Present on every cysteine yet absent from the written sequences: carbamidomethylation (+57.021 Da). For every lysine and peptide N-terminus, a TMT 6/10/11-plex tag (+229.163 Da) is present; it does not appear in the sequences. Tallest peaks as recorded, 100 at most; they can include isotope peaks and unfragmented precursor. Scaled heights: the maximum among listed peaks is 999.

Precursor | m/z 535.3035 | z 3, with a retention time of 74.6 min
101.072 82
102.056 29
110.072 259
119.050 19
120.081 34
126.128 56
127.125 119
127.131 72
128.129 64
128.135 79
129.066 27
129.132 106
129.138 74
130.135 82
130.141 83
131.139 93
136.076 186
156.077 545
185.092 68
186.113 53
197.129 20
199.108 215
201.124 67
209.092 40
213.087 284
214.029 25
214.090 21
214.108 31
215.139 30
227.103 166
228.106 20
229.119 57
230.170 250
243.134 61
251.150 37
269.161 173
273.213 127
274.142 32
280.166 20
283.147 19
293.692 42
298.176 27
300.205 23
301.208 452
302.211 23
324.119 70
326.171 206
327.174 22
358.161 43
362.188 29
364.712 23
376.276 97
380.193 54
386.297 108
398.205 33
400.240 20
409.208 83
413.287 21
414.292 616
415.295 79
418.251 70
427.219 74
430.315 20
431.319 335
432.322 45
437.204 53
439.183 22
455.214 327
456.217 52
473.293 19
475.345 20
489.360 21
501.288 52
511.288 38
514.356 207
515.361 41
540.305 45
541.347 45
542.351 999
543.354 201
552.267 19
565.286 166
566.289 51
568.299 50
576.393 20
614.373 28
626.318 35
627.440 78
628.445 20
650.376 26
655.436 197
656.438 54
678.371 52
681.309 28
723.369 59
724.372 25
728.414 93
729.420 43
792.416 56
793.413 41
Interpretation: ALQLPEPDLEIH (confidence 99%)
Mods: only the fixed ones; Theoretical neutral mass: 1602.8820 Da; Error: +4.1 ppm; Intensity explained: 77%; Source protein: Transmembrane protein 126A (Tmem126a, Q9D8Y1); Residues the ladder does not order: P5-E6
Matched peaks:
101.07 → Imm-Q
102.06 → Imm-E
110.07 → Imm-H
126.13 → reporter ion
127.13 → reporter ion
127.13 → reporter ion
128.13 → reporter ion
128.14 → reporter ion
129.13 → reporter ion
129.14 → reporter ion
130.14 → reporter ion
130.14 → reporter ion
131.14 → reporter ion
156.08 → y_1
185.09 → PD-28 internal
199.11 → PE-28 internal
201.12 → DL-28 internal
209.09 → PE-18 internal
213.09 → PD internal
214.09 → PD internal iso1
215.14 → LE-28 internal
227.10 → PE internal
228.11 → PE internal iso1
229.12 → DL internal
230.17 → tag ion
243.13 → LE internal
251.15 → y_2-18
269.16 → y_2
273.21 → a_1
301.21 → b_1
302.21 → b_1 iso1
326.17 → PDL internal
327.17 → PDL internal iso1
358.16 → DLE internal
362.19 → y_6(2+)
380.19 → y_3-18
386.30 → a_2
398.21 → y_3
414.29 → b_2
415.30 → b_2 iso1
439.18 → PEPD internal
455.21 → EPDL internal
456.22 → EPDL internal iso1
511.29 → y_4
514.36 → a_3
515.36 → a_3 iso1
542.35 → b_3
543.35 → b_3 iso1
552.27 → PEPDL internal
568.30 → PDLEI internal
626.32 → y_5
627.44 → a_4
628.45 → a_4 iso1
655.44 → b_4
656.44 → b_4 iso1
681.31 → PEPDLE internal
723.37 → y_6
724.37 → y_6 iso1

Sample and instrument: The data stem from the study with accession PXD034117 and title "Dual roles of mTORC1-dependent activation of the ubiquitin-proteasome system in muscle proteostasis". Sample species: Mus musculus. Conditions of this sample: material: skeletal muscle. The digesting enzyme was trypsin. The peptides were measured on Q Exactive HF.